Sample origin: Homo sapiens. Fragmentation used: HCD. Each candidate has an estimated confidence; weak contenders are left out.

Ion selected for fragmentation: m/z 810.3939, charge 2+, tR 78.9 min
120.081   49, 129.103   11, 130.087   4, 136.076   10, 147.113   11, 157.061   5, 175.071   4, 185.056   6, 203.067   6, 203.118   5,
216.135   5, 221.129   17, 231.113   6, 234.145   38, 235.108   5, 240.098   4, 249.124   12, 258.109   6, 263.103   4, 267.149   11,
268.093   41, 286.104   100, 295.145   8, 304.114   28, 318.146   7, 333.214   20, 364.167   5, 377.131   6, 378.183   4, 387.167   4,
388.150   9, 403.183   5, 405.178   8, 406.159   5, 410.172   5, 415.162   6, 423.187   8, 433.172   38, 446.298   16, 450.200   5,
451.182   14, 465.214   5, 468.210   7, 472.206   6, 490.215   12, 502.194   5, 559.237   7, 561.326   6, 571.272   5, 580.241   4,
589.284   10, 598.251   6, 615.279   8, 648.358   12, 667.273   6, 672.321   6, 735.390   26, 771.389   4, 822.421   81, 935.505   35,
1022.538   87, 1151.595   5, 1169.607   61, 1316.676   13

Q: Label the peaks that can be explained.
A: y1 = 147.113 | y2 = 234.145 | y3 = 333.214 | y4 = 446.298 | y5 = 561.326 | y6 = 648.358 | y7 = 735.390 | y8 = 822.421 | y9 = 935.505 | y10 = 1022.538 | y11 = 1169.607 | y12 = 1316.676 | b2 = 203.067 | b3 = 304.114 | b4 = 451.182 | b5 = 598.251 | y1-H2O = 129.103 | y1-NH3 = 130.087 | y2-H2O = 216.135 | y11-H2O = 1151.595 | b2-H2O = 185.056 | b3-H2O = 286.104 | b4-H2O = 433.172 | b5-H2O = 580.241 | b6-H2O = 667.273 | a2 = 175.071 | a4 = 423.187 | int. TF-CO = 221.129 | int. TF-H2O = 231.113 | int. FS = 235.108 | int. TF = 249.124 | int. FF-CO = 267.149 | int. FF = 295.145 | int. SSSD = 377.131 | int. SSDL = 403.183 | imm(F) = 120.081

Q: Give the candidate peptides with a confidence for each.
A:
1. N[Deamidated]STFFSISSSDLVSK, 99%

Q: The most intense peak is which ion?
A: The identity of the m/z 286.104 peak is b3-H2O: the first 3 residues (NST), charge 1+ after loss of water.

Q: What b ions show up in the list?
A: b2, b3, b4 and b5.